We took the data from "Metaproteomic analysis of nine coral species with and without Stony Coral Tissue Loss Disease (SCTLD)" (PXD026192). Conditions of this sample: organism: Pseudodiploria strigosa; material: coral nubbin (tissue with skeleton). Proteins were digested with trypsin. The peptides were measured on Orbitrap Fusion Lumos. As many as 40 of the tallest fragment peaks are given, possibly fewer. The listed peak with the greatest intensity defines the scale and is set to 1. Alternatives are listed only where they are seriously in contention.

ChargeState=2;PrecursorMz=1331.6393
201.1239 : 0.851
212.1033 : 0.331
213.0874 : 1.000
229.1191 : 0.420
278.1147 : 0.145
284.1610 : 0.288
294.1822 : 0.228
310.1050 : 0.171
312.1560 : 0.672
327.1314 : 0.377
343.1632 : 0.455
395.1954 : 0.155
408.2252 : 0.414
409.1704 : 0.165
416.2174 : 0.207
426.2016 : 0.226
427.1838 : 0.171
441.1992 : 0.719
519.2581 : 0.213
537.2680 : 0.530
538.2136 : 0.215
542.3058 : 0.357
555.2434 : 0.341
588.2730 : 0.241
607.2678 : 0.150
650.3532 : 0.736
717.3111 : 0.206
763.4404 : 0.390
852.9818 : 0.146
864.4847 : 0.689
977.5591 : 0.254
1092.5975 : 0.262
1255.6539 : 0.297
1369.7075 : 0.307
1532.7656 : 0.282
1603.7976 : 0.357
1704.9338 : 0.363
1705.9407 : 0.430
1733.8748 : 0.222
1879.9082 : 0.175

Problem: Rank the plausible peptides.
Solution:
  DINPDVEFEAYNYN[Deamidated]ITLLENFK 98%

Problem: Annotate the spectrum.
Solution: a2 (201.1239) | internal NP (212.1033) | internal PD (213.0874) | b2 (229.1191) | internal YN (278.1147) | y2 (294.1822) | internal PDV (312.1560) | internal NPD (327.1314) | b3 (343.1632) | y3 (408.2252) | internal NPDV (426.2016) | internal PDVE (441.1992) | y4-H2O (519.2581) | y4 (537.2680) | b5-NH3 (538.2136) | b5 (555.2434) | y5 (650.3532) | internal PDVEFE (717.3111) | y6 (763.4404) | y7 (864.4847) | y9 (1092.5975) | y10 (1255.6539) | y11 (1369.7075) | y12 (1532.7656) | y13 (1603.7976) | y15 (1879.9082)

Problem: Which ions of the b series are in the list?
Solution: b2, b3 and b5.